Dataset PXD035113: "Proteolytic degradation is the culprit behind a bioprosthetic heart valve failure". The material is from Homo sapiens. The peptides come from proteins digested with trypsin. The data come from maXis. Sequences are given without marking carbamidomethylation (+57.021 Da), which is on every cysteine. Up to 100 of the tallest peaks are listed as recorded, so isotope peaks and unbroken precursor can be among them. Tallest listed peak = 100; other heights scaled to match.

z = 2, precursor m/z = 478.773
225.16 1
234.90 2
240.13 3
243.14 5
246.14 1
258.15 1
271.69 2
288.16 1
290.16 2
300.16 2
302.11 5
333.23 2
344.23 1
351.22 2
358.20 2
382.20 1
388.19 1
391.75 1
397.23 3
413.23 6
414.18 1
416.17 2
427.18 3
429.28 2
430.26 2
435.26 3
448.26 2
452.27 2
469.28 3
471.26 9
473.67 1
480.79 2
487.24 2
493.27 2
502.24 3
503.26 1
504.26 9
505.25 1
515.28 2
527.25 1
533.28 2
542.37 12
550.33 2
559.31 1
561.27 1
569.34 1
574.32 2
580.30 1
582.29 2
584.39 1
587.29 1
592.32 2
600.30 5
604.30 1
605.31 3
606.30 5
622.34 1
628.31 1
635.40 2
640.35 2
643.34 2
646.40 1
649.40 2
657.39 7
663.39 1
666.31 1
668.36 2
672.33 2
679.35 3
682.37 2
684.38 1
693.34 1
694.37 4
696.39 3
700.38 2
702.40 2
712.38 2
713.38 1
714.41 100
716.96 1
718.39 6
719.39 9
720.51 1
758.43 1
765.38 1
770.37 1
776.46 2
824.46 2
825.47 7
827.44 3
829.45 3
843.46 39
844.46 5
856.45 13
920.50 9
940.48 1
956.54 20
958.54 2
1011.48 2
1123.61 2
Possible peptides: {"LEGDLKGPK": "50%", "IEGDLKGPK": "50%"}
These differ only by I and L, which have the same mass.
Neutral mass: 955.531 Da
Marked peaks (first sequence):
714.41: y7
843.46: y8
956.54: parent
542.37: y5
657.39: y6
413.23: y8-H2O(2+)
844.46: y8 M+1
243.14: b2
696.39: y7-H2O
271.69: y5(2+)
429.28: y4
640.35: y6-NH3
300.16: b3